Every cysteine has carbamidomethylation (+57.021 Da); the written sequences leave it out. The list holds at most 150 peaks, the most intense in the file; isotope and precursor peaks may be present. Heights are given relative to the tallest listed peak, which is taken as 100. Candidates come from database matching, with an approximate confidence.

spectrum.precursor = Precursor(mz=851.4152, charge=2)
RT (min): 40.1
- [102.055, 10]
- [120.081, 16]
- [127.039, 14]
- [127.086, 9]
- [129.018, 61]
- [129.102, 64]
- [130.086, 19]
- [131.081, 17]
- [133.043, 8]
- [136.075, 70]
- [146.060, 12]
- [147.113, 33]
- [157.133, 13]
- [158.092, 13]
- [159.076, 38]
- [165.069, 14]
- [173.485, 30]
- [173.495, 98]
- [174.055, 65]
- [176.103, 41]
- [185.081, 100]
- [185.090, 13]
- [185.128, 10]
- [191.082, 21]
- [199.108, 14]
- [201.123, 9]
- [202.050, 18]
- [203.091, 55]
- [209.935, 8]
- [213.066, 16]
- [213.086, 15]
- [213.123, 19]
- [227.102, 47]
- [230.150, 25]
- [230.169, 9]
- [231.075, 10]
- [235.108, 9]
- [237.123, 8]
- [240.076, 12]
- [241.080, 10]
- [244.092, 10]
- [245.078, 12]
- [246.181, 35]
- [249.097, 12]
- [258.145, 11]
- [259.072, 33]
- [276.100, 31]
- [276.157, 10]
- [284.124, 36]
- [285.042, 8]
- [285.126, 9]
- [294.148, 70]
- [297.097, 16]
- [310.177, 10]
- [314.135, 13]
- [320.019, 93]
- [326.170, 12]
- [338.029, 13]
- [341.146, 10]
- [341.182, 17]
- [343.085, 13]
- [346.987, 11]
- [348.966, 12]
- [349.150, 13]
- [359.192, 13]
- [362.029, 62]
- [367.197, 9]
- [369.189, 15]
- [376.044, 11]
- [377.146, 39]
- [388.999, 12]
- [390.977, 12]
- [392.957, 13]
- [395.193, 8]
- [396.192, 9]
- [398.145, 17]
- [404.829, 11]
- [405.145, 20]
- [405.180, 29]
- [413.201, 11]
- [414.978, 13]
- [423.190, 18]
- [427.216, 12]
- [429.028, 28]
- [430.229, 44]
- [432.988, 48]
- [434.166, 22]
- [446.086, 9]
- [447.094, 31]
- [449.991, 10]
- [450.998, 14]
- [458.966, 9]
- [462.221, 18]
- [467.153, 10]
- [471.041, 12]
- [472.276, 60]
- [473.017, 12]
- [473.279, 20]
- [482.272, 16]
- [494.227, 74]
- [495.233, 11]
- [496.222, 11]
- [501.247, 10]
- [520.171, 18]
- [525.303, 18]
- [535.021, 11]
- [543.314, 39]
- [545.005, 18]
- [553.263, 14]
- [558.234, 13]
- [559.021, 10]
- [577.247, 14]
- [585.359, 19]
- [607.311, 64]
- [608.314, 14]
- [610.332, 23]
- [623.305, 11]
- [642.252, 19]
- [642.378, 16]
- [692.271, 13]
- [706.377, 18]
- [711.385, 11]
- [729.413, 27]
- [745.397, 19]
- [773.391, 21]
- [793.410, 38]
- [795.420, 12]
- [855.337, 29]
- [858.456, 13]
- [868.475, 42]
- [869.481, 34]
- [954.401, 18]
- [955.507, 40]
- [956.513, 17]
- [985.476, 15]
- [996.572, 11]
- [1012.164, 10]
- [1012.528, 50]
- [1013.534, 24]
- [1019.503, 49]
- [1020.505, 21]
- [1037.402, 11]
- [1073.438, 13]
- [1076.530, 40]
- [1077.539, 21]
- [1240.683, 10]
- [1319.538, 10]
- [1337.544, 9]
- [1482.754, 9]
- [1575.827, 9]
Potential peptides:
* M(+15.99)QEDWKPADIPEVK (strong)
Formula: C75H116N18O25S
Calculated mass: 1700.8080 Da
Error: +4.6 ppm
Explained intensity: 15%
Backbone bonds with an ion: 9 of 13
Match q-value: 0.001
Precursor neutral mass: 1700.816 Da
Order not fixed by the main ion series: M1-Q2, P7-D9, P11-E12
Fragment ions: imm. E at 102.055; y1-H2O at 129.102; y1-NH3 at 130.086; y1 at 147.113; y2 at 246.181; b2-NH3 at 259.072; b2 at 276.100; b3-CH4SO at 341.146; a3 at 377.146; b3 at 405.145; y4 at 472.276; y4 M+1 at 473.279; b4 at 520.171; y5 at 585.359; b5-CH4SO at 642.252; y8 at 868.475; y8 M+1 at 869.481; y9 at 996.572

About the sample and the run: Proteins were proteolysed with trypsin. Instrument = Orbitrap Fusion; fragmentation = HCD.